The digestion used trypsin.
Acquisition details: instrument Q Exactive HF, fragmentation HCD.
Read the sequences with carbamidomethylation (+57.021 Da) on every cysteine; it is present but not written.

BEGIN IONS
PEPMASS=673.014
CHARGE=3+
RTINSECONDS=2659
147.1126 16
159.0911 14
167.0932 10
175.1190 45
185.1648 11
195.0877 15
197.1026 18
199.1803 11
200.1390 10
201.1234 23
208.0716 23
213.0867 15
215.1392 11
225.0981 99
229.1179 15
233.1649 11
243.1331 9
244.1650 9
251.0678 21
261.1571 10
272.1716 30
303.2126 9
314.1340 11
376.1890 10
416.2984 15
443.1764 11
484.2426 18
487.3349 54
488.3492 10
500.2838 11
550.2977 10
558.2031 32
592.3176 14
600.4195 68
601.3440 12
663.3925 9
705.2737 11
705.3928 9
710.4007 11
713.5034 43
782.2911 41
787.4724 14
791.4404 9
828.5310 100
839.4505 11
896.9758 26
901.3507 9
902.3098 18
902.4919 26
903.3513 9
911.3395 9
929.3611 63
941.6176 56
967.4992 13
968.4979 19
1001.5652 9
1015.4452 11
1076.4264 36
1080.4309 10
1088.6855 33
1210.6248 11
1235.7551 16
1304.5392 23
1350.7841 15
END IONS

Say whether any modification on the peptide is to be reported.
Nope.

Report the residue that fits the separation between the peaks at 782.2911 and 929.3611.
Peak-to-peak difference 147.0700; matches phenylalanine (F), residue mass 147.0684.

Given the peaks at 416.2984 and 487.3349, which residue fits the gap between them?
Observed 71.0365, residue mass 71.0371, matched to alanine (A).

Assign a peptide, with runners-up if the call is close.
SHPDTEDFFLDIIALKR (0.90)

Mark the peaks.
y1 175.1190 | a2 197.1026 | y3-NH3++ 200.1390 | LD-CO internal 201.1234 | PD internal 213.0867 | b2 225.0981 | LD internal 229.1179 | y2 303.2126 | PDT internal 314.1340 | FLD internal 376.1890 | y3 416.2984 | PDTE internal 443.1764 | y4 487.3349 | PDTED internal 558.2031 | y5 600.4195 | PDTEDF internal 705.2737 | y6 713.5034 | b7 782.2911 | y7 828.5310 | y14-H2O++ 839.4505 | y15++ 896.9758 | b8-H2O 911.3395 | b8 929.3611 | y8 941.6176 | b9 1076.4264 | y9 1088.6855 | y10 1235.7551 | b11 1304.5392 | y11 1350.7841

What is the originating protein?
VWFA domain-containing protein (pdam_00007340, A0A3M6V1K1, Pocillopora damicornis), residues 144 to 160; it is shared, with other genes numbering 1.

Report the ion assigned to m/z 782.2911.
The peak at m/z 782.2911 belongs to b7, i.e. the first 7 residues (SHPDTED), charge 1+.

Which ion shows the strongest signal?
What appears at m/z 828.5310 is y7, namely the last 7 residues (DIIALKR), charge 1+.